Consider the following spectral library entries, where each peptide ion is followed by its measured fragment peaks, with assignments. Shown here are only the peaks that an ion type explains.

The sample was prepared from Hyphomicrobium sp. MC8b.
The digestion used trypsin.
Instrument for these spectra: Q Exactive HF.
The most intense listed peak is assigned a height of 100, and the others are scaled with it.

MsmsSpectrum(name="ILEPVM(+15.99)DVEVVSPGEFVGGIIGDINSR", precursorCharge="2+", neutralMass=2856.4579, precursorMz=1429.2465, mz=np.array([197.129, 199.181, 227.176, 262.151, 263.070, 344.164, 359.172, 362.139, 376.194, 459.190, 489.278, 491.178, 530.264, 558.259, 604.305, 661.323, 687.301, 774.412, 814.399, 899.463, 913.474, 944.513, 1001.535, 1042.511, 1100.603, 1141.585, 1247.670, 1433.751, 1513.783, 1530.794, 1600.808, 1617.823, 1716.893, 1815.978, 1927.998, 1945.034, 2044.089, 2159.100]), intensity=np.array([7, 8, 9, 4, 4, 24, 8, 11, 9, 39, 43, 9, 14, 30, 4, 25, 34, 19, 3, 3, 4, 9, 32, 10, 11, 4, 16, 14, 3, 100, 10, 98, 47, 17, 3, 23, 3, 7]), ion=["PV internal", "a2", "b2", "y2", "M(+15.99)D internal", "PVM(+15.99) internal", "y3-NH3", "VM(+15.99)D internal", "y3", "PVM(+15.99)D internal", "y4", "M(+15.99)DVE internal", "PGEFV internal", "PVM(+15.99)DV internal", "y5", "y6", "PVM(+15.99)DVE internal", "y7", "b7", "y18-H2O++", "b8", "y9", "y10", "b9", "y11", "b10", "y12", "y14", "y15-NH3", "y15", "y16-NH3", "y16", "y17", "y18", "y19-NH3", "y19", "y20", "y21"])
Posterior probability: 0.90

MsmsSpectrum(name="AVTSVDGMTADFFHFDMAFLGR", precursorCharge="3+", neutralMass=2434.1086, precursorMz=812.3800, mz=np.array([171.077, 171.112, 173.092, 175.119, 187.108, 189.087, 201.124, 232.140, 244.166, 254.150, 272.125, 272.159, 285.133, 288.119, 341.182, 345.224, 359.190, 403.180, 432.206, 440.248, 492.294, 547.266, 563.334, 694.375, 751.854, 787.368, 809.397, 862.388, 956.467, 1093.525, 1240.601, 1387.661, 1502.667, 1573.735, 1674.750]), intensity=np.array([21, 61, 10, 27, 7, 21, 8, 21, 7, 9, 8, 9, 7, 10, 35, 11, 7, 6, 9, 6, 17, 31, 18, 75, 6, 6, 50, 6, 100, 90, 49, 41, 27, 18, 20]), ion=["TS-H2O internal", "b2", "TA internal", "y1", "SV internal", "TS internal", "VT internal", "y2", "a3", "b3-H2O", "VDG internal", "b3", "FH internal", "TAD internal", "b4-H2O", "y3", "b4", "TSVD internal", "FFH internal", "b5-H2O", "y4", "y9++", "y5", "y6", "y12++", "y13++", "y7", "b9", "y8", "y9", "y10", "y11", "y12", "y13", "y14"])
Posterior probability: 0.99

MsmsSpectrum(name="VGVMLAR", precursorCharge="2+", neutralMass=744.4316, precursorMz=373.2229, mz=np.array([72.081, 86.097, 104.053, 112.087, 129.102, 157.096, 158.092, 175.119, 229.130, 246.156, 256.166, 288.137, 342.216, 359.244, 473.255, 490.279, 589.351, 646.372]), intensity=np.array([100, 14, 7, 5, 12, 7, 4, 23, 6, 4, 1, 5, 1, 8, 2, 17, 4, 12]), ion=["immonium V", "immonium L/I", "immonium M", "immonium R-NH3", "a2", "b2", "y1-NH3", "y1", "y2-NH3", "y2", "b3", "GVM internal", "y3-NH3", "y3", "y4-NH3", "y4", "y5", "y6"])
Posterior probability: 0.99

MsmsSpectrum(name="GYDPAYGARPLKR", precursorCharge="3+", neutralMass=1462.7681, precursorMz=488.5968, mz=np.array([112.087, 136.076, 141.102, 158.093, 169.097, 175.119, 185.092, 193.097, 211.144, 213.086, 221.092, 279.097, 284.124, 292.128, 336.118, 376.889, 390.747, 399.259, 472.277, 480.792, 507.796, 513.350, 516.307, 556.322, 564.835, 616.317, 622.347, 780.486, 943.541, 1014.590]), intensity=np.array([5, 91, 17, 5, 15, 44, 3, 100, 1, 5, 17, 4, 3, 1, 2, 1, 1, 6, 5, 7, 2, 8, 15, 10, 64, 5, 2, 9, 11, 9]), ion=["immonium R-NH3", "immonium Y", "PA-CO internal", "y1-NH3", "PA internal", "y1", "DP-CO internal", "a2", "PL internal", "DP internal", "b2", "YD internal", "DPA internal", "AYG internal", "b3", "y10+++", "y7-NH3++", "y7++", "y8-NH3++", "y8++", "y9-NH3++", "y4", "y9++", "y10-NH3++", "y10++", "PAYGAR internal", "y11++", "y7-NH3", "y8-NH3", "y9-NH3"])
Posterior probability: 0.99

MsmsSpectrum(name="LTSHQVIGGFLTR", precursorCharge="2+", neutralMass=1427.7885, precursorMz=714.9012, mz=np.array([101.071, 110.071, 120.081, 143.118, 158.092, 171.112, 175.119, 197.103, 197.128, 225.098, 266.124, 318.181, 326.144, 353.158, 375.204, 411.234, 421.220, 439.229, 454.207, 564.321, 567.289, 593.342, 638.359, 650.363, 666.353, 763.445, 862.511, 973.555, 990.572, 1127.624, 1214.661]), intensity=np.array([5, 66, 34, 13, 4, 11, 31, 13, 6, 37, 13, 16, 6, 20, 5, 16, 9, 11, 5, 18, 19, 5, 4, 56, 10, 80, 100, 25, 83, 5, 13]), ion=["immonium Q", "immonium H", "immonium F", "IG-CO internal", "y1-NH3", "IG internal", "y1", "SH-CO internal", "b2-H2O", "SH internal", "HQ internal", "GFL internal", "TSH internal", "SHQ internal", "IGGF internal", "a4", "b4-H2O", "b4", "TSHQ internal", "y10++", "b5", "y5", "a6", "y6", "b6", "y7", "y8", "y9-NH3", "y9", "y10", "y11"])
Posterior probability: 0.99

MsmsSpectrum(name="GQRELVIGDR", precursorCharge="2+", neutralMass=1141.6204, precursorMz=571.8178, mz=np.array([86.097, 112.087, 158.092, 169.060, 175.119, 186.087, 325.161, 330.139, 342.188, 347.167, 443.227, 460.249, 559.321, 655.387, 672.401, 683.376, 768.468, 783.444, 796.471, 801.444, 940.520, 968.519]), intensity=np.array([15, 15, 18, 6, 100, 18, 5, 6, 4, 13, 6, 15, 13, 11, 20, 22, 4, 5, 5, 19, 6, 37]), ion=["immonium L/I", "immonium R-NH3", "a2", "b2-NH3", "y1", "b2", "b3-NH3", "y3-NH3", "b3", "y3", "y4-NH3", "y4", "y5", "y6-NH3", "y6", "b6", "a7", "y7-H2O", "b7", "y7", "y8-NH3", "b9"])
Posterior probability: 0.99